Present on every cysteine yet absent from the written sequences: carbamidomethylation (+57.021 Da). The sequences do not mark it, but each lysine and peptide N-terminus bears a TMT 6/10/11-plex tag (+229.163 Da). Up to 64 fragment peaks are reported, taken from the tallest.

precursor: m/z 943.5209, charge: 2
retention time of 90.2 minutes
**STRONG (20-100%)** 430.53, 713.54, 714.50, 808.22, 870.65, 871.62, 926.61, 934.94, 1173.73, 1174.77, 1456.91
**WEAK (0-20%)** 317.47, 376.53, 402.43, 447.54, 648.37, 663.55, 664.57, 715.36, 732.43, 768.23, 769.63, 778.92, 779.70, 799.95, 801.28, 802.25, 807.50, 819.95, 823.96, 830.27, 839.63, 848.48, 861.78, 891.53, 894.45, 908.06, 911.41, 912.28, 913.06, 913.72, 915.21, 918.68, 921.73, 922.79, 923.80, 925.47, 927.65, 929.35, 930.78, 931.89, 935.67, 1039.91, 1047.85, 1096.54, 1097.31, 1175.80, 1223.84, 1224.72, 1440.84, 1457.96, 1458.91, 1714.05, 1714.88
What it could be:
* SIPADPANLDSEAK (near certain)
Formula: C76[13C]8H138N18[15N]2O28 | Precursor error: +3.9 ppm | Explained intensity: 46% | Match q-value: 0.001 | Source protein: Acetyl-CoA carboxylase 1 (Acaca, Q5SWU9) | Location: 1995-2008 | Species: Mus musculus | Order taken from the database: P3-D5, P6-N8, L9-D10, S11-E12
Fragment ions: 713.54 b5; 1173.73 y9; 1174.77 y9 isotope; 714.50 b5 isotope; 934.94 parent-H2O²⁺; 430.53 b2; 1456.91 y12; 663.55 y4; 1457.96 y12 isotope; 1223.84 b10; 402.43 a2; 1224.72 b10 isotope; 317.47 b1; 447.54 y2; 664.57 y4 isotope; 891.53 y6; 376.53 y1

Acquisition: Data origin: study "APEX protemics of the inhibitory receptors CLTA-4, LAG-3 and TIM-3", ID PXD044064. The sample under study is from Mus musculus. Sample conditions: strain: CL4 TCR transgenic BALB/c; material: CD8+ cytotoxic T cells; medium: IL-2 medium; extract: streptavidin pull-down of APEX2 biotinylated proteins. Proteolysis: trypsin. The fragmentation method was CID, and the measurements were made on Orbitrap Fusion. Expect fragment mass errors of up to 0.5 m/z.